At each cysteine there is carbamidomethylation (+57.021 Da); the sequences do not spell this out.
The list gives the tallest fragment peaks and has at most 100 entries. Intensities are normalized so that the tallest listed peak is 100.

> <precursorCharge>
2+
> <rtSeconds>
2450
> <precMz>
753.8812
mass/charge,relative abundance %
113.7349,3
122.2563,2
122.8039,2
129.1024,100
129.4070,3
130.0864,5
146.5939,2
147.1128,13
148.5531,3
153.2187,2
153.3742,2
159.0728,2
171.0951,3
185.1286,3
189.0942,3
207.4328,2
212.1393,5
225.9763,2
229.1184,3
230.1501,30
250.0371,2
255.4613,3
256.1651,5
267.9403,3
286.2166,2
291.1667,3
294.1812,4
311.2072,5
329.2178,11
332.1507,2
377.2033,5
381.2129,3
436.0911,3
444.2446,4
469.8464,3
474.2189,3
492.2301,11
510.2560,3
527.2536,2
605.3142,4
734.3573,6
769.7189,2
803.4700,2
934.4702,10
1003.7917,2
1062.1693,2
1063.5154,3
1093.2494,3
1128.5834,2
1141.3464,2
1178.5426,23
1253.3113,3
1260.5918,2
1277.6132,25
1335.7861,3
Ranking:
1. TKVDETVEIDTEK	0.99
PTMs: none
Monoisotopic mass: 1505.7461 Da
Bonds covered: 9 of 12
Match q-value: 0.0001
Stretches of unproven order: T1-K2, T6-V7, T11-E12
Ions assigned: y1-H2O 129.1024 | y1-NH3 130.0864 | y1 147.1128 | b2-H2O 212.1393 | int. VE 229.1184 | b2 230.1501 | b3-H2O 311.2072 | b3 329.2178 | y3 377.2033 | b4 444.2446 | y4-H2O 474.2189 | y4 492.2301 | y5 605.3142 | y6 734.3573 | y8 934.4702 | y9 1063.5154 | y10 1178.5426 | y11-NH3 1260.5918 | y11 1277.6132

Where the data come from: The peptides result from digestion with trypsin. Spectra from Q Exactive.